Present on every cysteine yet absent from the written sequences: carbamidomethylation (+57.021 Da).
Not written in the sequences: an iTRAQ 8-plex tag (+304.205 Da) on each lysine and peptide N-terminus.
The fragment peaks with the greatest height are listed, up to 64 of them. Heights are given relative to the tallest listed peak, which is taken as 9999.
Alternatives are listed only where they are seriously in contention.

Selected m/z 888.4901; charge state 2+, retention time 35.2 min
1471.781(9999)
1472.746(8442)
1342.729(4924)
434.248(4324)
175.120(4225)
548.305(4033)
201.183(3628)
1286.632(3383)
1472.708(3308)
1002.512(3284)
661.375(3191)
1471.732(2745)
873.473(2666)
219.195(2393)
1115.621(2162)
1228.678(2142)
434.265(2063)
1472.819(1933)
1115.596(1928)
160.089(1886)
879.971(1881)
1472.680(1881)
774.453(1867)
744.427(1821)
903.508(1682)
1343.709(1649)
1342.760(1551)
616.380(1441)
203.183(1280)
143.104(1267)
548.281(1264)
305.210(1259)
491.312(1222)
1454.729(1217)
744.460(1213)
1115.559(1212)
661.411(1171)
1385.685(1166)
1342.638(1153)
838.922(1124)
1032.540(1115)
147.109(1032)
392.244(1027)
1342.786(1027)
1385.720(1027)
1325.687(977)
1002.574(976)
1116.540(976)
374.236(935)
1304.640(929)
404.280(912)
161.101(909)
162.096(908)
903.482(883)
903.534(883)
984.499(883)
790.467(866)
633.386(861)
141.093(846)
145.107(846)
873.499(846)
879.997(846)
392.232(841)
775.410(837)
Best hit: ENLLEEQGSIALR
Confidence: confident
Modified residues: only the fixed ones
Monoisotopic mass: 1774.9732 Da
Precursor mass error: -4.2 ppm
Explained intensity: 48%
From protein: Spectrin alpha chain, non-erythrocytic 1 (Sptan1, P16546)
Position in protein: 1033-1045
Organism: Mus musculus
Order taken from the database: G8-S9, I10-L12
Fragment matches: 175.120 = y1+, 305.210 = cleaved tag, 434.248 = b1+, 548.305 = b2+, 616.380 = y6+, 633.386 = a3+, 661.375 = b3+, 744.427 = y7+, 774.453 = b4+, 873.473 = y8+, 879.971 = precursor-NH3++, 903.508 = b5+, 984.499 = y9-H2O+, 1002.512 = y9+, 1032.540 = b6+, 1115.596 = y10+, 1228.678 = y11+, 1286.632 = b9-H2O+, 1304.640 = b9+, 1325.687 = y12-NH3+, 1342.729 = y12+, 1471.781 = b11-NH3+

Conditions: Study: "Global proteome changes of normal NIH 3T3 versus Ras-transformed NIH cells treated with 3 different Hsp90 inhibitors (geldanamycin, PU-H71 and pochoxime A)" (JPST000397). The biological material was derived from Mus musculus. Conditions of this sample: material: cultured fibroblast cells; time: 24 h treatment; medium: DMEM with 10% fetal bovine serum; mixed in run: normal NIH-3T3 and Ras-transformed NIH-3T3 cells treated with vehicle (DMSO), geldanamycin, PU-H71 or pochoxime A. For digestion, trypsin was used. Mass spectrometer used: TripleTOF 5600.